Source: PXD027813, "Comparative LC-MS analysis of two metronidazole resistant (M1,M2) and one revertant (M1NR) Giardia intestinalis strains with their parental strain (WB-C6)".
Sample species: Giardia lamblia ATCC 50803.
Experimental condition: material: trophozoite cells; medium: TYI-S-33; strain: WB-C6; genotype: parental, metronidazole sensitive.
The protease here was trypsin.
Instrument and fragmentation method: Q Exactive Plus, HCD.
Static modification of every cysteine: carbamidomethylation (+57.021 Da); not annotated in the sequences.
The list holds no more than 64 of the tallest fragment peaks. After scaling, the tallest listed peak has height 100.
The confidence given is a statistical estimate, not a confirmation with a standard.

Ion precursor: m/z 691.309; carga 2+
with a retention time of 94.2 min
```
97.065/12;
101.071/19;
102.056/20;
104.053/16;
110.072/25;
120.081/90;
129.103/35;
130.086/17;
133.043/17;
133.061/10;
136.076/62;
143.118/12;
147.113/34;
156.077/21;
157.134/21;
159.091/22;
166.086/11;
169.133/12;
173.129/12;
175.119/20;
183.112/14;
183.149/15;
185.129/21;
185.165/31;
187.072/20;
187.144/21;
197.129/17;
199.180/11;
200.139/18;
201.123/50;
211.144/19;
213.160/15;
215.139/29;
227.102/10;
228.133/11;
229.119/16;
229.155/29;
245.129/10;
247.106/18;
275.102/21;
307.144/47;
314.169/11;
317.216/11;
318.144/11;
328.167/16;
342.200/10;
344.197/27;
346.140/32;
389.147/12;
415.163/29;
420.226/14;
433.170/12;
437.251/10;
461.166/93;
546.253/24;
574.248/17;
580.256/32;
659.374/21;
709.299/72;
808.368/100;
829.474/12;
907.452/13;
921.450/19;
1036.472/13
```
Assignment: [Gln->pyro-Glu]-QYADIVECLCK [0.99]
Modifications: cyclisation to pyroglutamate on the N-terminus
Elemental formula: C59H92N14O20S2
Monoisotopic mass: 1380.6054 Da
Matched intensity: 49%
Protein match: Ribosomal protein S12 (GL50803_0033862, A8BUG8)
Position in protein: 52-62
Organism: Giardia intestinalis
Neutral mass: 1380.603 Da
Order not shown by the fragments: Q1-Y2
Ions assigned: 101.071 (Imm-Q); 102.056 (Imm-E); 129.103 (y1-H2O); 130.086 (y1-NH3); 133.043 (Imm-C(cam)); 136.076 (Imm-Y); 147.113 (y1); 247.106 (a2); 275.102 (b2); 307.144 (y2); 318.144 (a3); 342.200 (int(IVE)); 346.140 (b3); 389.147 (int(VEC)); 420.226 (y3); 433.170 (a4); 461.166 (b4); 546.253 (a5); 574.248 (b5); 580.256 (y4); 709.299 (y5); 808.368 (y6); 921.450 (y7); 1036.472 (y8)